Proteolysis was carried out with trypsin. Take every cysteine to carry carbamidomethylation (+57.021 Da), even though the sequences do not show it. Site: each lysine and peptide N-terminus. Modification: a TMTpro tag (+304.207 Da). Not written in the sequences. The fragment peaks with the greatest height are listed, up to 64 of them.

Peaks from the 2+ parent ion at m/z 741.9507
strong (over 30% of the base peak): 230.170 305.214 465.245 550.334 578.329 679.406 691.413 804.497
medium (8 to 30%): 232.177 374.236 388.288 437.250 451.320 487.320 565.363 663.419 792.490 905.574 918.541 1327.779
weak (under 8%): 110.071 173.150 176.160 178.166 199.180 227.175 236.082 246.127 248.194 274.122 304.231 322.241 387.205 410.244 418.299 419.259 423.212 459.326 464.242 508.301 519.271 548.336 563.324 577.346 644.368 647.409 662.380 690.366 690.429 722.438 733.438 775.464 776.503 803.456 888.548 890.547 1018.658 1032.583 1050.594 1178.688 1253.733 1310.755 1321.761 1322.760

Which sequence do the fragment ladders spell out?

The uncharged mass of the precursor at m/z 741.9507 (2+) is 1481.887 Da.

With water plus a proton (19.018) as the starting point, the y ladder from the C-terminus reads:
y1 451.320: +432.302 = K(+304.21)
y2 565.363: +114.043 = N
y3 679.406: +114.043 = N
y4 792.490: +113.084 = L/I
y5 905.574: +113.084 = L/I
y6 1018.658: +113.084 = L/I
The last y ion falls 464.24 short of MH+, which corresponds to C(+57.02) with the terminal +304.21

b series, N-terminal residue first, counted from a proton (1.007):
b1 465.245: +464.238 = C(+57.02) with the terminal +304.21
b2 578.329: +113.084 = L/I
b3 691.413: +113.084 = L/I
b4 804.497: +113.084 = L/I
b5 918.541: +114.044 = N
b6 1032.583: +114.042 = N
Between the last b ion and the whole peptide (MH+ - H2O): 432.30 = K(+304.21)

The matching sequence is CIIINNK, which has a calculated mass of 1481.889 Da. Note that the steps do not separate L from I.

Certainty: 0.99
Peak labels: b1+ (465.245) | b2+ (578.329) | b3+ (691.413) | y3+ (679.406) | intact tag (305.214) | a2+ (550.334) | b4+ (804.497) | y1+ (451.320) | y4+ (792.490) | y2+ (565.363) | a1+ (437.250) | a3+ (663.419) | b5+ (918.541) | y5+ (905.574) | b6+ (1032.583) | y3-NH3+ (662.380) | a4+ (776.503) | y6+ (1018.658) | y4-NH3+ (775.464) | y2-NH3+ (548.336) | internal II (227.175) | p-NH3++ (733.438) | a5+ (890.547) | internal II-CO (199.180) | y5-NH3+ (888.548)